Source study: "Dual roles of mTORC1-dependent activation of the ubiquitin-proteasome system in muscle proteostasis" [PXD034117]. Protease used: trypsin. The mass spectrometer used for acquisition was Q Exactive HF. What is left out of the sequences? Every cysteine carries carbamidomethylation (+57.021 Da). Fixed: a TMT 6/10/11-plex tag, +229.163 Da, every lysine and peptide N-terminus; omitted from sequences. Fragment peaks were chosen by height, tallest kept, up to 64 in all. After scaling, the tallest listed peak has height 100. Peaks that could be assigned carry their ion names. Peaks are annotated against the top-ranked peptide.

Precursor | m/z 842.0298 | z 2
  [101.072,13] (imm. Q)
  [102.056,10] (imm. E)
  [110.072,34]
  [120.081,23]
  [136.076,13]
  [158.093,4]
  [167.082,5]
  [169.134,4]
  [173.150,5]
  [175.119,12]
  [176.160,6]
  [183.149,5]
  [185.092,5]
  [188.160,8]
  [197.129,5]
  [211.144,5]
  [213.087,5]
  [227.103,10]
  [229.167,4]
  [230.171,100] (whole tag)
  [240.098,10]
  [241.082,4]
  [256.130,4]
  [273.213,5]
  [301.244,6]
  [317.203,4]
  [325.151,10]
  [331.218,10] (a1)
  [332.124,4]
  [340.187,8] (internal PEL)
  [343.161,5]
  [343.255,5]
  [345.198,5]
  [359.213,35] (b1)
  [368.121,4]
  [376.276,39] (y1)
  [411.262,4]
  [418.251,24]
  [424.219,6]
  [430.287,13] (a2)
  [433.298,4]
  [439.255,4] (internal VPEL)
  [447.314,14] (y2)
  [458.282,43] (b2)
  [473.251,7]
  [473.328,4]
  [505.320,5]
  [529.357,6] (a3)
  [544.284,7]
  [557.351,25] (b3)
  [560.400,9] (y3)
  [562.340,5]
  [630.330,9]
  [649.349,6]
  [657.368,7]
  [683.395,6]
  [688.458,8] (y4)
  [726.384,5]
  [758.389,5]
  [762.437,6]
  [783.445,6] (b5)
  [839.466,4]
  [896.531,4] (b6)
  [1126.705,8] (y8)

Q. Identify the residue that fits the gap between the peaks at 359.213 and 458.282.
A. A gap of 99.069 fits valine (V), residue mass 99.068.

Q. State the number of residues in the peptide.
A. Peptide length = 11 residues.

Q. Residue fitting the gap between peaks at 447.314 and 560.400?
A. A difference of 113.086 is observed; it matches leucine or isoleucine (L/I), residue mass 113.084.

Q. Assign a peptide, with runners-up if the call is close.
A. EVVPELVQLAK (prob. 0.99)

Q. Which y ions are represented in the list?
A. y1, y2, y3, y4 and y8.

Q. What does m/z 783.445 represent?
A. Ion: b5. m/z: 783.445. Corresponds to the first 5 residues (EVVPE), charge 1+.